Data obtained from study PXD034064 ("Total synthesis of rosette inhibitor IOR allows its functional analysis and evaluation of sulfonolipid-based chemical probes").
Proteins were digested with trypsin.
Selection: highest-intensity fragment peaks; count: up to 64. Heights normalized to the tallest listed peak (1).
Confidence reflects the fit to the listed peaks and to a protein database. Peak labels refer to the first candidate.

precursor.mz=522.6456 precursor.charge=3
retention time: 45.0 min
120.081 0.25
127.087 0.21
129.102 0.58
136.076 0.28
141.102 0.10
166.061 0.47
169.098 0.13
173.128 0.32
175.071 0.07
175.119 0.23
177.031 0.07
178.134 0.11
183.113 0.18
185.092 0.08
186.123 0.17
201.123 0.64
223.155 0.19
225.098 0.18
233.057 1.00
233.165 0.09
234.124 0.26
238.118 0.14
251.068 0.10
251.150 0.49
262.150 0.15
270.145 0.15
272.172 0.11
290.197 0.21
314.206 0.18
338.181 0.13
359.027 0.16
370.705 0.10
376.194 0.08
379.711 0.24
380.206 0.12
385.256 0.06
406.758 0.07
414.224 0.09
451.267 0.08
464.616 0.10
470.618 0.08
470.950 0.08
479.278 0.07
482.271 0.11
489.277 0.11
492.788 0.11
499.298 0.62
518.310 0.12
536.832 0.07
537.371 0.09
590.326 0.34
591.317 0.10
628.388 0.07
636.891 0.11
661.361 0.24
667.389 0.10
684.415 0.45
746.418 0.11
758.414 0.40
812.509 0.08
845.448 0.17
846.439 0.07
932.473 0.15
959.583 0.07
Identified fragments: none made
Matches: no peptide assigned
Precursor neutral mass: 1564.915 Da